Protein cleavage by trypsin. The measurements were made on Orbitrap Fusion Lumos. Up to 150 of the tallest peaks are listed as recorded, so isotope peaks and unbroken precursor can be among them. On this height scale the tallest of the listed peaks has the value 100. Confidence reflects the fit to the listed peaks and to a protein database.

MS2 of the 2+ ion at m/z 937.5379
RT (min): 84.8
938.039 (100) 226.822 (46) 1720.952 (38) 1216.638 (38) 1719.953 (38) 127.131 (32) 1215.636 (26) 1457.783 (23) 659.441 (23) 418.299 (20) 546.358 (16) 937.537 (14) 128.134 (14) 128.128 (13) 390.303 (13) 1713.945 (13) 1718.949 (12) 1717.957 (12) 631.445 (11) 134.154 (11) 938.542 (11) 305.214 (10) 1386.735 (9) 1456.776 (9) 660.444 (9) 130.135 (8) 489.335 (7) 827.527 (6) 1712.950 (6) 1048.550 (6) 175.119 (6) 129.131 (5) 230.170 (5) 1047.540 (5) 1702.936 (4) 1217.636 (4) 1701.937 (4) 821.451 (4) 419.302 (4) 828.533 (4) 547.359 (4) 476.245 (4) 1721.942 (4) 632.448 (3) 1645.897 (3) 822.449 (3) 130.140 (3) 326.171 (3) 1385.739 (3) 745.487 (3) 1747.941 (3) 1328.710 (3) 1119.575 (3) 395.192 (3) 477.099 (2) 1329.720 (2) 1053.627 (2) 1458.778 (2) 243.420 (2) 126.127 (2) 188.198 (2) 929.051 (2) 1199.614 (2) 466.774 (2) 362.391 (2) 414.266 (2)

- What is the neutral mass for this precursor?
  That works out to 1873.061 Da: (m/z − 1.00728) × 2.

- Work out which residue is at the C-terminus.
  Residue: arginine (R).

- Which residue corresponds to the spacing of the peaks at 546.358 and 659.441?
  Observed difference: 113.083. Matching residue: leucine or isoleucine (L/I). Residue mass: 113.084.

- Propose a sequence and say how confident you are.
  (+304.21)-IAGLPAPEVFVTAER (0.99)

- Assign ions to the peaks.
  126.127	reporter ion
127.131	reporter ion
128.128	reporter ion
128.134	reporter ion
129.131	reporter ion
130.135	reporter ion
130.140	reporter ion
134.154	reporter ion
175.119	y1
305.214	tag ion
326.171	int. PEV
390.303	a1
395.192	int. PAPE
418.299	b1
419.302	b1 isotope
476.245	y4
489.335	b2
546.358	b3
547.359	b3 isotope
631.445	a4
632.448	a4 isotope
659.441	b4
660.444	b4 isotope
821.451	y7
822.449	y7 isotope
827.527	b6
828.533	b6 isotope
937.537	precursor 2+
1047.540	y9
1048.550	y9 isotope
1053.627	b8
1215.636	y11
1216.638	y11 isotope
1217.636	y11 2nd isotope
1328.710	y12
1329.720	y12 isotope
1385.739	y13
1456.776	y14

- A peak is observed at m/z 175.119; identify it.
  The peak at m/z 175.119 is assigned to y1, which represents the last residue (R), charge 1+.

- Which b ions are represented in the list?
  b1, b2, b3, b4, b6 and b8.

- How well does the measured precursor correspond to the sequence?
  The calculated value is m/z 937.5390, and the resulting error is -1.1 ppm.